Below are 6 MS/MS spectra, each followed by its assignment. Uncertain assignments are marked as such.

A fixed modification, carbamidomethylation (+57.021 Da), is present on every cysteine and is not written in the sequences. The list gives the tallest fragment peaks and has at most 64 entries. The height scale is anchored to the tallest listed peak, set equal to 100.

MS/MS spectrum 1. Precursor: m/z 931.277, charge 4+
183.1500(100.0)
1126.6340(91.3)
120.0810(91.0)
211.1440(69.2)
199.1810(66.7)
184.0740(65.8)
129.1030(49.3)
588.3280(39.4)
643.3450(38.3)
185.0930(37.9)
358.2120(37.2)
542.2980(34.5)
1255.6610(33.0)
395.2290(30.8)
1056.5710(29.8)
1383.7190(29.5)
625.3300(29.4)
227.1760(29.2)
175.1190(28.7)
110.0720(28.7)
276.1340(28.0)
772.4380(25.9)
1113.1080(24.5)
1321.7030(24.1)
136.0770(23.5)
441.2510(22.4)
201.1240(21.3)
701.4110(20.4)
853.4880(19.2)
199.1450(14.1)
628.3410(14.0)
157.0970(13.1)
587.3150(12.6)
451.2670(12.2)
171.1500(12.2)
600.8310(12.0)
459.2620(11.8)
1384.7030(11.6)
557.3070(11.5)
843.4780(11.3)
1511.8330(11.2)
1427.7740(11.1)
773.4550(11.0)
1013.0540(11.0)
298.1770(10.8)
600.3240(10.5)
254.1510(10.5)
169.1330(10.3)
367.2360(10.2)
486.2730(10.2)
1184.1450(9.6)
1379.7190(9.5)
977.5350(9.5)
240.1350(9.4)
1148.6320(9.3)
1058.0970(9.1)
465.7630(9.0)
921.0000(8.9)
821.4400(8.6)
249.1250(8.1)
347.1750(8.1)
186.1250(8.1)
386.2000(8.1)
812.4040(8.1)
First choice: LIPSPLFTPIFQAAISALSLEKQEPVSAALHYIR picked at isotope +1
Assignment confidence: 0.98
Next best: nothing close
Mods: none
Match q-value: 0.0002
Order not fixed by the main ion series: P3-I10, F11-Q12, S19-E21, P25-V26, Y32-I33
Ion assignments:
183.1500(100.0) <internal IP-CO>
1126.6340(91.3) <y10>
120.0810(91.0) <Imm-F>
211.1440(69.2) <internal IP>
199.1810(66.7) <a2>
184.0740(65.8) <unknown>
129.1030(49.3) <unknown>
588.3280(39.4) <y4>
643.3450(38.3) <internal PSPLFT>
185.0930(37.9) <internal PS>
358.2120(37.2) <internal PLF>
542.2980(34.5) <internal PSPLF>
1255.6610(33.0) <y11>
395.2290(30.8) <internal IPSP>
1056.5710(29.8) <y19 2+>
1383.7190(29.5) <y12>
625.3300(29.4) <unknown>
227.1760(29.2) <b2>
175.1190(28.7) <y1>
110.0720(28.7) <Imm-H>
276.1340(28.0) <internal FQ>
772.4380(25.9) <y6>
1113.1080(24.5) <y20 2+>
1321.7030(24.1) <y24 2+>
136.0770(23.5) <Imm-Y>
441.2510(22.4) <unknown>
201.1240(21.3) <internal IS>
701.4110(20.4) <y5>
853.4880(19.2) <unknown>
199.1450(14.1) <unknown>
628.3410(14.0) <y11 2+>
157.0970(13.1) <internal PS-CO>
587.3150(12.6) <unknown>
451.2670(12.2) <y3>
171.1500(12.2) <unknown>
600.8310(12.0) <unknown>
459.2620(11.8) <internal PLFT>
1384.7030(11.6) <unknown>
557.3070(11.5) <internal PIFQA>
843.4780(11.3) <y7>
1511.8330(11.2) <y13>
1427.7740(11.1) <unknown>
773.4550(11.0) <unknown>
1013.0540(11.0) <y18 2+>
298.1770(10.8) <internal IPS>
600.3240(10.5) <unknown>
254.1510(10.5) <unknown>
169.1330(10.3) <unknown>
367.2360(10.2) <unknown>
486.2730(10.2) <internal PIFQ>
1184.1450(9.6) <y22 2+>
1379.7190(9.5) <unknown>
977.5350(9.5) <y17 2+>
240.1350(9.4) <unknown>
1148.6320(9.3) <y21 2+>
1058.0970(9.1) <unknown>
465.7630(9.0) <y8 2+>
921.0000(8.9) <y16 2+>
821.4400(8.6) <unknown>
249.1250(8.1) <unknown>
347.1750(8.1) <unknown>
186.1250(8.1) <unknown>
386.2000(8.1) <internal EKQ>
812.4040(8.1) <unknown>

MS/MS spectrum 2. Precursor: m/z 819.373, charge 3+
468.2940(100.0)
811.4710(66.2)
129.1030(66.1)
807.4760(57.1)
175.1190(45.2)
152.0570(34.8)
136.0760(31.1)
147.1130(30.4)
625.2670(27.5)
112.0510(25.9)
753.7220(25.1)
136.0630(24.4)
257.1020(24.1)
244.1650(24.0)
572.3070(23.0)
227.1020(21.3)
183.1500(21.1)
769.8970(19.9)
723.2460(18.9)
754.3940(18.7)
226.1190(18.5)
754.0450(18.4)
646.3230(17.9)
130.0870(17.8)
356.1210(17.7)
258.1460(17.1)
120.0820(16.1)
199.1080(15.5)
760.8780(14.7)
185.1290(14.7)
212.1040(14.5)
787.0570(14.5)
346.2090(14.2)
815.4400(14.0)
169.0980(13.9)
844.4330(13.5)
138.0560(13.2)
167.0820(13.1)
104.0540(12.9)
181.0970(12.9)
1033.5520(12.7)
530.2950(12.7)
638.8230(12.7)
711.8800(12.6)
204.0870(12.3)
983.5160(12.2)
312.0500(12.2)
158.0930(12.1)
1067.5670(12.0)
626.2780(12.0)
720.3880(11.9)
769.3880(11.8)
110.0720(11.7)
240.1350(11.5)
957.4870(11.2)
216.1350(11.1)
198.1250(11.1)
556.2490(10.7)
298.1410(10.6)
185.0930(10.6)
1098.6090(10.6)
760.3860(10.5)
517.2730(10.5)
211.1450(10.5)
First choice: S[Phospho]RASGDS[Phospho]PRDAVLPTVNPEAQK picked at isotope +1
Assignment confidence: 0.80
Next best: nothing close
Ion assignments:
468.2940(100.0) <unknown>
811.4710(66.2) <unknown>
129.1030(66.1) <y1-H2O>
807.4760(57.1) <unknown>
175.1190(45.2) <unknown>
152.0570(34.8) <unknown>
136.0760(31.1) <unknown>
147.1130(30.4) <y1>
625.2670(27.5) <unknown>
112.0510(25.9) <unknown>
753.7220(25.1) <unknown>
136.0630(24.4) <unknown>
257.1020(24.1) <unknown>
244.1650(24.0) <unknown>
572.3070(23.0) <y5>
227.1020(21.3) <unknown>
183.1500(21.1) <unknown>
769.8970(19.9) <unknown>
723.2460(18.9) <b7-H3PO4>
754.3940(18.7) <unknown>
226.1190(18.5) <unknown>
754.0450(18.4) <unknown>
646.3230(17.9) <unknown>
130.0870(17.8) <y1-NH3>
356.1210(17.7) <unknown>
258.1460(17.1) <y2-NH3>
120.0820(16.1) <unknown>
199.1080(15.5) <unknown>
760.8780(14.7) <unknown>
185.1290(14.7) <unknown>
212.1040(14.5) <unknown>
787.0570(14.5) <unknown>
346.2090(14.2) <y3>
815.4400(14.0) <unknown>
169.0980(13.9) <unknown>
844.4330(13.5) <unknown>
138.0560(13.2) <unknown>
167.0820(13.1) <unknown>
104.0540(12.9) <unknown>
181.0970(12.9) <unknown>
1033.5520(12.7) <unknown>
530.2950(12.7) <unknown>
638.8230(12.7) <unknown>
711.8800(12.6) <unknown>
204.0870(12.3) <unknown>
983.5160(12.2) <y9>
312.0500(12.2) <unknown>
158.0930(12.1) <unknown>
1067.5670(12.0) <unknown>
626.2780(12.0) <unknown>
720.3880(11.9) <unknown>
769.3880(11.8) <unknown>
110.0720(11.7) <unknown>
240.1350(11.5) <unknown>
957.4870(11.2) <unknown>
216.1350(11.1) <unknown>
198.1250(11.1) <unknown>
556.2490(10.7) <b6-H3PO4>
298.1410(10.6) <unknown>
185.0930(10.6) <unknown>
1098.6090(10.6) <unknown>
760.3860(10.5) <unknown>
517.2730(10.5) <unknown>
211.1450(10.5) <unknown>

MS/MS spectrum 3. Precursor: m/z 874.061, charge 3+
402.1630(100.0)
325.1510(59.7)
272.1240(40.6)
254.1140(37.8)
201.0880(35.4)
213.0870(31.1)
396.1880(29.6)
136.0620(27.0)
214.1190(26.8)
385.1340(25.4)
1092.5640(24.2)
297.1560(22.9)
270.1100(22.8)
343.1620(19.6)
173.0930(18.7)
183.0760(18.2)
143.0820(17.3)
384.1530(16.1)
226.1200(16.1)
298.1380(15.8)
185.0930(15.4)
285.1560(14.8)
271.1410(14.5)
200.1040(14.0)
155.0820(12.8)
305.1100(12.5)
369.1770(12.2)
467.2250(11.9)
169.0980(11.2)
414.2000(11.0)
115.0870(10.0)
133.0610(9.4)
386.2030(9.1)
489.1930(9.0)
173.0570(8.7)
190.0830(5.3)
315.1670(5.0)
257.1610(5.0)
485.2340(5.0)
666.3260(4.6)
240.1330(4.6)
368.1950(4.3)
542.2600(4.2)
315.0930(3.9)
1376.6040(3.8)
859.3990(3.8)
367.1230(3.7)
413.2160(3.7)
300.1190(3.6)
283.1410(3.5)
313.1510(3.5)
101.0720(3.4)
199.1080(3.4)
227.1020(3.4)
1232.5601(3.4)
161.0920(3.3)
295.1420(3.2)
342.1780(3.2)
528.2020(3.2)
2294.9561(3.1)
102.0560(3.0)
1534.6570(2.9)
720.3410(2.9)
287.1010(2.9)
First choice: EAAAAAQAGTPTTSHSHQEINGSPDGN picked at isotope +1
Assignment confidence: 0.65
Next best: EAAAAAQAGTPTTSHSHQEIN[Deamidated]GSPDGN (prob. 0.20)
The 1 Da shift has two readings: isotope or deamidation.
Ion assignments for the leading candidate:
402.1630(100.0) <y4>
325.1510(59.7) <b4-H2O>
272.1240(40.6) <b3>
254.1140(37.8) <b3-H2O>
201.0880(35.4) <b2>
213.0870(31.1) <internal PD>
396.1880(29.6) <b5-H2O>
136.0620(27.0) <unknown>
214.1190(26.8) <internal AAA>
385.1340(25.4) <y4-NH3>
1092.5640(24.2) <unknown>
297.1560(22.9) <unknown>
270.1100(22.8) <internal PDG>
343.1620(19.6) <b4>
173.0930(18.7) <a2>
183.0760(18.2) <b2-H2O>
143.0820(17.3) <internal AA>
384.1530(16.1) <y4-H2O>
226.1200(16.1) <unknown>
298.1380(15.8) <unknown>
185.0930(15.4) <internal SP>
285.1560(14.8) <internal ING>
271.1410(14.5) <internal AAQ>
200.1040(14.0) <internal AQ>
155.0820(12.8) <unknown>
305.1100(12.5) <y3>
369.1770(12.2) <unknown>
467.2250(11.9) <b6-H2O>
169.0980(11.2) <unknown>
414.2000(11.0) <b5>
115.0870(10.0) <internal AA-CO>
133.0610(9.4) <y1>
386.2030(9.1) <a5>
489.1930(9.0) <y5>
173.0570(8.7) <y2-NH3>
190.0830(5.3) <y2>
315.1670(5.0) <a4>
257.1610(5.0) <unknown>
485.2340(5.0) <b6>
666.3260(4.6) <b8-H2O>
240.1330(4.6) <unknown>
368.1950(4.3) <unknown>
542.2600(4.2) <unknown>
315.0930(3.9) <unknown>
1376.6040(3.8) <unknown>
859.3990(3.8) <b18 2+>
367.1230(3.7) <unknown>
413.2160(3.7) <unknown>
300.1190(3.6) <internal SPD>
283.1410(3.5) <unknown>
313.1510(3.5) <unknown>
101.0720(3.4) <Imm-Q>
199.1080(3.4) <internal TP>
227.1020(3.4) <unknown>
1232.5601(3.4) <unknown>
161.0920(3.3) <unknown>
295.1420(3.2) <unknown>
342.1780(3.2) <internal AAAQ>
528.2020(3.2) <y6-H2O>
2294.9561(3.1) <unknown>
102.0560(3.0) <a1>
1534.6570(2.9) <unknown>
720.3410(2.9) <unknown>
287.1010(2.9) <y3-H2O>

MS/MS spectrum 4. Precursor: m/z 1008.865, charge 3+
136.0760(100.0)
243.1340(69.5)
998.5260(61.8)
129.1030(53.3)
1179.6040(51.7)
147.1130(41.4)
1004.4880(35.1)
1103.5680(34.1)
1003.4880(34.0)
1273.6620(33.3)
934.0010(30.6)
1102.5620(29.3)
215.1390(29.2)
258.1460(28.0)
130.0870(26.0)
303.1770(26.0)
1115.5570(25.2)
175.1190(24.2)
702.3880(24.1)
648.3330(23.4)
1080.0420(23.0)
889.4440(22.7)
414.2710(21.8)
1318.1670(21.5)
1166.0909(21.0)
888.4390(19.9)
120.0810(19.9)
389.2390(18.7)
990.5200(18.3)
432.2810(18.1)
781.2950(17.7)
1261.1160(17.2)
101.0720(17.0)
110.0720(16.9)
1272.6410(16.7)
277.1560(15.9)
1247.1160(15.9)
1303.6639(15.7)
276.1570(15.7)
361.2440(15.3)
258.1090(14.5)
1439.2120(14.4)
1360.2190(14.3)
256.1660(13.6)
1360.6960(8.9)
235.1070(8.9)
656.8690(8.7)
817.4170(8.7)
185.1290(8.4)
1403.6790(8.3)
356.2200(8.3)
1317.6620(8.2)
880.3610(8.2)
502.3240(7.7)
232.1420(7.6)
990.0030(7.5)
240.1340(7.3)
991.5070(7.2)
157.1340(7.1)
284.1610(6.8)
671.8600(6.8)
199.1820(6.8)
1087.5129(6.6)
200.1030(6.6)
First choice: RVQVAAFQAQGRPITNEEYAQYLLEK picked at isotope +2
Assignment confidence: 0.90
Next best: nothing close
Mods: none
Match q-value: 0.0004
Order not fixed by the main ion series: R1-R12, P13-E17
Ion assignments:
136.0760(100.0) <Imm-Y>
243.1340(69.5) <unknown>
998.5260(61.8) <b18 2+>
129.1030(53.3) <y1-H2O>
1179.6040(51.7) <b21 2+>
147.1130(41.4) <y1>
1004.4880(35.1) <unknown>
1103.5680(34.1) <unknown>
1003.4880(34.0) <unknown>
1273.6620(33.3) <unknown>
934.0010(30.6) <b17 2+>
1102.5620(29.3) <unknown>
215.1390(29.2) <unknown>
258.1460(28.0) <y2-H2O>
130.0870(26.0) <y1-NH3>
303.1770(26.0) <unknown>
1115.5570(25.2) <b20 2+>
175.1190(24.2) <unknown>
702.3880(24.1) <unknown>
648.3330(23.4) <unknown>
1080.0420(23.0) <b19 2+>
889.4440(22.7) <unknown>
414.2710(21.8) <unknown>
1318.1670(21.5) <b23 2+ M+1>
1166.0909(21.0) <unknown>
888.4390(19.9) <unknown>
120.0810(19.9) <b2-NH3 2+>
389.2390(18.7) <y3>
990.5200(18.3) <unknown>
432.2810(18.1) <unknown>
781.2950(17.7) <unknown>
1261.1160(17.2) <b22 2+>
101.0720(17.0) <Imm-Q>
110.0720(16.9) <unknown>
1272.6410(16.7) <unknown>
277.1560(15.9) <unknown>
1247.1160(15.9) <unknown>
1303.6639(15.7) <unknown>
276.1570(15.7) <y2>
361.2440(15.3) <unknown>
258.1090(14.5) <unknown>
1439.2120(14.4) <unknown>
1360.2190(14.3) <unknown>
256.1660(13.6) <unknown>
1360.6960(8.9) <unknown>
235.1070(8.9) <unknown>
656.8690(8.7) <b12 2+>
817.4170(8.7) <unknown>
185.1290(8.4) <unknown>
1403.6790(8.3) <unknown>
356.2200(8.3) <internal LLE>
1317.6620(8.2) <b23 2+>
880.3610(8.2) <unknown>
502.3240(7.7) <y4>
232.1420(7.6) <unknown>
990.0030(7.5) <b18-NH3 2+>
240.1340(7.3) <unknown>
991.5070(7.2) <unknown>
157.1340(7.1) <unknown>
284.1610(6.8) <unknown>
671.8600(6.8) <unknown>
199.1820(6.8) <unknown>
1087.5129(6.6) <unknown>
200.1030(6.6) <unknown>

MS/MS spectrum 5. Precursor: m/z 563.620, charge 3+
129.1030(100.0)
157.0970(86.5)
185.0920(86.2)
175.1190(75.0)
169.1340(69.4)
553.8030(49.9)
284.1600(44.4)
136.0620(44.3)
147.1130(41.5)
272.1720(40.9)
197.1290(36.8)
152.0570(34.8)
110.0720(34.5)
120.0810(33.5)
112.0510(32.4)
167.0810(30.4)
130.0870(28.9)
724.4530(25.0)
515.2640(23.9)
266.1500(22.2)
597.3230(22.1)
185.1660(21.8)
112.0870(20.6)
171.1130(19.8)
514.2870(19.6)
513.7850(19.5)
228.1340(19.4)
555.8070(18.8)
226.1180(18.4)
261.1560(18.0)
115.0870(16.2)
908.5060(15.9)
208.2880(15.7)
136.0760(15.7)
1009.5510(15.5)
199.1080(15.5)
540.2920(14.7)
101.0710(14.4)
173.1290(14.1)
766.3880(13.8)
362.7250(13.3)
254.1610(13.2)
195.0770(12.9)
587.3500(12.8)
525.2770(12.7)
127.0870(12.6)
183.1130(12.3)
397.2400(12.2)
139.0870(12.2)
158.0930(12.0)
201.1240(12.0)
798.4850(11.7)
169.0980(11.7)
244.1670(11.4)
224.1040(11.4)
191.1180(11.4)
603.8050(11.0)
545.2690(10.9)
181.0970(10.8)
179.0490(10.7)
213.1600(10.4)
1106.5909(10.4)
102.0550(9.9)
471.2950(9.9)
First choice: SPVISPTDS[Phospho]PRPLNK picked at isotope +1
Assignment confidence: 0.95
Next best: nothing close
Mods: phosphorylation on S9
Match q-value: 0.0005
Order not fixed by the main ion series: S1-P2, S5-S9, P10-R11, P12-L13
Ion assignments:
129.1030(100.0) <y1-H2O>
157.0970(86.5) <a2>
185.0920(86.2) <b2>
175.1190(75.0) <unknown>
169.1340(69.4) <unknown>
553.8030(49.9) <y10-H3PO4 2+>
284.1600(44.4) <b3>
136.0620(44.3) <unknown>
147.1130(41.5) <y1>
272.1720(40.9) <unknown>
197.1290(36.8) <unknown>
152.0570(34.8) <unknown>
110.0720(34.5) <unknown>
120.0810(33.5) <unknown>
112.0510(32.4) <unknown>
167.0810(30.4) <b2-H2O>
130.0870(28.9) <y1-NH3>
724.4530(25.0) <y6>
515.2640(23.9) <unknown>
266.1500(22.2) <b3-H2O>
597.3230(22.1) <y11-H3PO4 2+>
185.1660(21.8) <unknown>
112.0870(20.6) <Imm-R-NH3>
171.1130(19.8) <unknown>
514.2870(19.6) <unknown>
513.7850(19.5) <unknown>
228.1340(19.4) <unknown>
555.8070(18.8) <unknown>
226.1180(18.4) <unknown>
261.1560(18.0) <y2>
115.0870(16.2) <unknown>
908.5060(15.9) <y8-H3PO4>
208.2880(15.7) <unknown>
136.0760(15.7) <unknown>
1009.5510(15.5) <y9-H3PO4>
199.1080(15.5) <unknown>
540.2920(14.7) <unknown>
101.0710(14.4) <unknown>
173.1290(14.1) <unknown>
766.3880(13.8) <unknown>
362.7250(13.3) <y6 2+>
254.1610(13.2) <unknown>
195.0770(12.9) <unknown>
587.3500(12.8) <unknown>
525.2770(12.7) <unknown>
127.0870(12.6) <unknown>
183.1130(12.3) <unknown>
397.2400(12.2) <b4>
139.0870(12.2) <unknown>
158.0930(12.0) <unknown>
201.1240(12.0) <unknown>
798.4850(11.7) <unknown>
169.0980(11.7) <unknown>
244.1670(11.4) <unknown>
224.1040(11.4) <unknown>
191.1180(11.4) <unknown>
603.8050(11.0) <unknown>
545.2690(10.9) <unknown>
181.0970(10.8) <unknown>
179.0490(10.7) <unknown>
213.1600(10.4) <unknown>
1106.5909(10.4) <y10-H3PO4>
102.0550(9.9) <unknown>
471.2950(9.9) <y4>

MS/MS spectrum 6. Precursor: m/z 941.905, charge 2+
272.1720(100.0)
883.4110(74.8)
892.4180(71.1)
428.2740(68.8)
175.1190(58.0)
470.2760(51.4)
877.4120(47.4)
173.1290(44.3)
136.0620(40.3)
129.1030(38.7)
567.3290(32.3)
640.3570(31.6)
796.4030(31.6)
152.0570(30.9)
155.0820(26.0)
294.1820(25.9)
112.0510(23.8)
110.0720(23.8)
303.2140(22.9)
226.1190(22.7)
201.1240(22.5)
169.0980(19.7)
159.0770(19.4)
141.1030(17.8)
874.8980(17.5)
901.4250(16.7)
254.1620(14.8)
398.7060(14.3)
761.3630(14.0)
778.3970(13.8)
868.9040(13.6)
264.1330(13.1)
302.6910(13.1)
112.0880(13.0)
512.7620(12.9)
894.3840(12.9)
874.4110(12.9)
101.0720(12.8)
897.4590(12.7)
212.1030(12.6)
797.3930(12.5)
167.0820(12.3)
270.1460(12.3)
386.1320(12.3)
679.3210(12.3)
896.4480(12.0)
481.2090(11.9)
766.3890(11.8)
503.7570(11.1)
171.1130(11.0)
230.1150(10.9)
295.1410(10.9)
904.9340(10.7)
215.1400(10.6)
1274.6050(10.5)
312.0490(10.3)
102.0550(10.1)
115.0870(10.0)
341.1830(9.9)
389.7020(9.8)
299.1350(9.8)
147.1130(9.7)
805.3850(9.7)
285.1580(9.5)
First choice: SSGNGLEDLDSS[Phospho]PDRPR picked at isotope +1
Assignment confidence: 0.50
Next best: SSGNGLEDLDS[Phospho]SPDRPR picked at isotope +1 (prob. 0.40)
The site of the modification is ambiguous.
Ion assignments for the leading candidate:
272.1720(100.0) <y2>
883.4110(74.8) <unknown>
892.4180(71.1) <p-H3PO4 2+>
428.2740(68.8) <y3>
175.1190(58.0) <y1>
470.2760(51.4) <unknown>
877.4120(47.4) <unknown>
173.1290(44.3) <unknown>
136.0620(40.3) <unknown>
129.1030(38.7) <unknown>
567.3290(32.3) <unknown>
640.3570(31.6) <y5>
796.4030(31.6) <y7-H3PO4>
152.0570(30.9) <unknown>
155.0820(26.0) <unknown>
294.1820(25.9) <unknown>
112.0510(23.8) <unknown>
110.0720(23.8) <unknown>
303.2140(22.9) <unknown>
226.1190(22.7) <unknown>
201.1240(22.5) <unknown>
169.0980(19.7) <unknown>
159.0770(19.4) <unknown>
141.1030(17.8) <unknown>
874.8980(17.5) <unknown>
901.4250(16.7) <unknown>
254.1620(14.8) <y2-H2O>
398.7060(14.3) <unknown>
761.3630(14.0) <unknown>
778.3970(13.8) <unknown>
868.9040(13.6) <unknown>
264.1330(13.1) <unknown>
302.6910(13.1) <unknown>
112.0880(13.0) <Imm-R-NH3>
512.7620(12.9) <y9-H3PO4 2+>
894.3840(12.9) <y7>
874.4110(12.9) <unknown>
101.0720(12.8) <unknown>
897.4590(12.7) <unknown>
212.1030(12.6) <unknown>
797.3930(12.5) <unknown>
167.0820(12.3) <unknown>
270.1460(12.3) <unknown>
386.1320(12.3) <b5-NH3>
679.3210(12.3) <unknown>
896.4480(12.0) <unknown>
481.2090(11.9) <unknown>
766.3890(11.8) <unknown>
503.7570(11.1) <unknown>
171.1130(11.0) <unknown>
230.1150(10.9) <unknown>
295.1410(10.9) <unknown>
904.9340(10.7) <unknown>
215.1400(10.6) <unknown>
1274.6050(10.5) <unknown>
312.0490(10.3) <unknown>
102.0550(10.1) <Imm-E>
115.0870(10.0) <unknown>
341.1830(9.9) <unknown>
389.7020(9.8) <unknown>
299.1350(9.8) <unknown>
147.1130(9.7) <unknown>
805.3850(9.7) <y15-H3PO4 2+>
285.1580(9.5) <internal NGL>

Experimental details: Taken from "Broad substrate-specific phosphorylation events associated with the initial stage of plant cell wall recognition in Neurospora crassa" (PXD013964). Taxon: Neurospora crassa. The proteins underwent trypsin digestion. The instrument in this experiment was Q Exactive.